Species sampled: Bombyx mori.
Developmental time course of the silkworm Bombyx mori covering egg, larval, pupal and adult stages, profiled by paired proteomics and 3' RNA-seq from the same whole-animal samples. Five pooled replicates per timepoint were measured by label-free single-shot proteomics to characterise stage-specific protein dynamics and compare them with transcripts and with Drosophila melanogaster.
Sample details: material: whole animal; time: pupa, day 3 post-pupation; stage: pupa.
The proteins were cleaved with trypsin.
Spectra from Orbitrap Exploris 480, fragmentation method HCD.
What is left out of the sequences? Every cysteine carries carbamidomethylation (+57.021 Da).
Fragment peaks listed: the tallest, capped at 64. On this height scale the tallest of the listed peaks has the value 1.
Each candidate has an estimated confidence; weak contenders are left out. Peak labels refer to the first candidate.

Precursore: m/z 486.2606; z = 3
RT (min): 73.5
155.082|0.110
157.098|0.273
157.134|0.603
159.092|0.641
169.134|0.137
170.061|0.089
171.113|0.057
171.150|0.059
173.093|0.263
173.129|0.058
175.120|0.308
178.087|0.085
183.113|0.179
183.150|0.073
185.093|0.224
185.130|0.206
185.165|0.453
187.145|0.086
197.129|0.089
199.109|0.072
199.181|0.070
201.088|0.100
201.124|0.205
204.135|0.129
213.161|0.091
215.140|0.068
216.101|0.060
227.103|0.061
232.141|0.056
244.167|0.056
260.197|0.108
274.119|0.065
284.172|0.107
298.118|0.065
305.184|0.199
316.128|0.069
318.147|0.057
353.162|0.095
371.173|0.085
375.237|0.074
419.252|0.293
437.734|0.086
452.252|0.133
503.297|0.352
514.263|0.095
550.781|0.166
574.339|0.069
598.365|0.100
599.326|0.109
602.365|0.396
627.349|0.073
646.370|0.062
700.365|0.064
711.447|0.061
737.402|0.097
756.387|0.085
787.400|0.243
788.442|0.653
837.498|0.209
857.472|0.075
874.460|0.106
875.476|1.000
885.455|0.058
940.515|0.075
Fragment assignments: 159.092 (immonium W) | 185.165 (a2) | 503.297 (y4) | 550.781 (y9^2) | 260.197 (y2) | 874.460 (y7) | 737.402 (y6) | 213.161 (b2) | 437.734 (y7^2) | 574.339 (y5)
What it could be:
* VIGSPEHYAWGIK 99%
Modifications: none
Formula: C69H101N17O18
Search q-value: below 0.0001
Residues the ladder does not order: V1-I2, G3-S4, P5-E6, W10-G11, I12-K13